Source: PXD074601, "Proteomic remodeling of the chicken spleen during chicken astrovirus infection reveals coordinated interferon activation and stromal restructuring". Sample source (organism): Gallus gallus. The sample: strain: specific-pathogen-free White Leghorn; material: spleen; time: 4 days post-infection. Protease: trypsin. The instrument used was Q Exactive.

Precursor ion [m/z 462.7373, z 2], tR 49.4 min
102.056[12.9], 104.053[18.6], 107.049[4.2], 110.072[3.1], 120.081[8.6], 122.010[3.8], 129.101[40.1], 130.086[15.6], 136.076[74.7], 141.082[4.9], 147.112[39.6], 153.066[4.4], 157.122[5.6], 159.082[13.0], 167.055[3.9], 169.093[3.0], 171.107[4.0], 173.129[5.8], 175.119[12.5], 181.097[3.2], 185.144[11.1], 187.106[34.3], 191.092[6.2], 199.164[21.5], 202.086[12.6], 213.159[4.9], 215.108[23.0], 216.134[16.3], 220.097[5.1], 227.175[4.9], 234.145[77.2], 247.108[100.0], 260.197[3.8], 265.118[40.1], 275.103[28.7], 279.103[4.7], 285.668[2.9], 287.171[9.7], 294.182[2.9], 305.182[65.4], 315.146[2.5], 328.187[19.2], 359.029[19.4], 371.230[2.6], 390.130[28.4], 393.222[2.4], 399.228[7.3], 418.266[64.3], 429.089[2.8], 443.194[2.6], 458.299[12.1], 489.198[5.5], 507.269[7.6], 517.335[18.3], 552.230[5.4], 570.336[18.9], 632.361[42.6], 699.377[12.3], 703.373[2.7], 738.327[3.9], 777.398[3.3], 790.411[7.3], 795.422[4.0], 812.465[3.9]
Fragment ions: 147.112 = y1 | 234.145 = y2 | 305.182 = y3 | 418.266 = y4 | 517.335 = y5 | 632.361 = y6 | 795.422 = y7 | 129.101 = y1-H2O | 130.086 = y1-NH3 | 216.134 = y2-H2O | 287.171 = y3-H2O | 275.103 = b2-H2O | 390.130 = b3-H2O | 489.198 = b4-H2O | 102.056 = a1 | 265.118 = a2 | 213.159 = int. VL | 328.187 = int. DVL | 371.230 = int. VLAS | 136.076 = immonium Y
Rank 1: EYDVLASK 99%
Modified residues: none
Chemical formula: C41H65N9O15
Calculated mass: 923.4600 Da
Precursor mass error: +0.0 ppm
Bond coverage: 7 of 7
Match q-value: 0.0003
Protein match: Endoplasmic reticulum resident protein 29 (ERP29, P81628)
Location: 151-158
Taxon: Gallus gallus
Stretches of unproven order: none